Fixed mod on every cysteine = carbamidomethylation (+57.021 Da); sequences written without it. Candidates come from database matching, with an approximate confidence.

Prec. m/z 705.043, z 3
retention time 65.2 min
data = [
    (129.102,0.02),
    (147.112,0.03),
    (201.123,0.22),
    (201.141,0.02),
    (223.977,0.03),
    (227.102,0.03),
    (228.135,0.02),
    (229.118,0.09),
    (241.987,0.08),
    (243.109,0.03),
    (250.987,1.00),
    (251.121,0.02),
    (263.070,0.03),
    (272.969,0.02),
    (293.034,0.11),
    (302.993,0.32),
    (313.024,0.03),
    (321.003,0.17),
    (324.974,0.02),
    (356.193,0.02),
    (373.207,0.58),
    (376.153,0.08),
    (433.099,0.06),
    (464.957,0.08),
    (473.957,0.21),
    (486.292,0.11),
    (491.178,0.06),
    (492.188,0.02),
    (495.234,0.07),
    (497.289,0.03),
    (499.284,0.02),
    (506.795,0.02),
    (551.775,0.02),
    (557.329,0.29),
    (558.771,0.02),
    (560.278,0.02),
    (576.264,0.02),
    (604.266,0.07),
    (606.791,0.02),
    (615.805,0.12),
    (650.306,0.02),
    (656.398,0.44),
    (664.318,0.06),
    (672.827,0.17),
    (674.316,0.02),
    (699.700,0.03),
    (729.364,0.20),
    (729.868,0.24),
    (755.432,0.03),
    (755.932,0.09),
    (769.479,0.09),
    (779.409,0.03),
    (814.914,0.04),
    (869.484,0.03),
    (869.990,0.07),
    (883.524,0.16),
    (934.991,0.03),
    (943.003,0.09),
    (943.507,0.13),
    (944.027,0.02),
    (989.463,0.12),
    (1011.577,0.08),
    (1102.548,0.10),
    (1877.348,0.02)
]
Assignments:
ion	m/z
y_1	147.112
y_3	373.207
y_4	486.292
y_5	557.329
y_6	656.398
y_7	769.479
y_8	883.524
y_9	1011.577
y_13²⁺	755.432
y_15²⁺	869.484
y_16²⁺	943.003
b_2	229.118
b_3	376.153
b_4	491.178
b_5	604.266
b_8	989.463
b_8²⁺	495.234
b_9	1102.548
b_9²⁺	551.775
b_10²⁺	615.805
b_11²⁺	672.827
b_12²⁺	729.364
y_1-H2O	129.102
y_9-H2O²⁺	497.289
b_10-H2O²⁺	606.791
b_11-NH3²⁺	664.318
a_2	201.123
a_5	576.264
int(PE)	227.102
int(NL)	228.135
int(QN)	243.109
int(M(ox)D)	263.070
int(LQN)	356.193
int(LKQE)	499.284
b_12²⁺ M+1	729.868
y_16²⁺ M+1	943.507
ID: DIM(ox)DLKQELQNLVAIPEK
Confidence in the match: 0.99
Lower-ranked matches: nothing close
Elemental formula: C92H157N23O31S; Calculated mass: 2112.1137 Da; From protein: bMERB domain-containing protein 1 (BMERB1, Q96MC5); Residues: 86-103; Species: Homo sapiens; Stretches of unproven order: D1-I2, K6-E8, P16-E17

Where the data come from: Source organism: Homo sapiens. Digestion: trypsin. MS2 fragmentation method: HCD.